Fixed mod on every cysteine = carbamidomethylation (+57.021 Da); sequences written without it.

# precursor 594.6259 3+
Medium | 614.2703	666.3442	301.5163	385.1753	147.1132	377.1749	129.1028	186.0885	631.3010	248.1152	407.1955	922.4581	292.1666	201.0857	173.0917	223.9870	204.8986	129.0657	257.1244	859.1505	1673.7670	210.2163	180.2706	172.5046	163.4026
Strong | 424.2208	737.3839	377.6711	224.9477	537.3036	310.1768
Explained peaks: 129.0657 -> internal AG; 129.1028 -> y1-H2O; 147.1132 -> y1; 173.0917 -> internal TA; 186.0885 -> internal GQ; 201.0857 -> internal AE; 248.1152 -> b2-H2O; 257.1244 -> internal AGQ; 292.1666 -> y2-H2O; 310.1768 -> y2; 385.1753 -> b3-H2O; 407.1955 -> y3-NH3; 424.2208 -> y3; 537.3036 -> y4; 614.2703 -> b5-NH3; 631.3010 -> b5; 666.3442 -> y5; 737.3839 -> y6; 922.4581 -> y8
Putative IDs:
- QHHEVGTAGQAEINYK (0.99)
Mods: none; Elemental formula: C76H116N24O26; Backbone bonds with an ion: 8 of 15; Protein: Glutamine synthetase (glnA, A0ABY6I4A8); Taxon: Streptomyces peucetius; Neutral mass: 1780.856 Da; Order not fixed by the main ion series: Q1-V5, G6-A8, G9-Q10

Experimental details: The sample was sourced from Streptomyces peucetius subsp. caesius. Enzyme used for proteolysis: trypsin. Tandem mass spectra were obtained on Q Exactive HF by means of HCD fragmentation.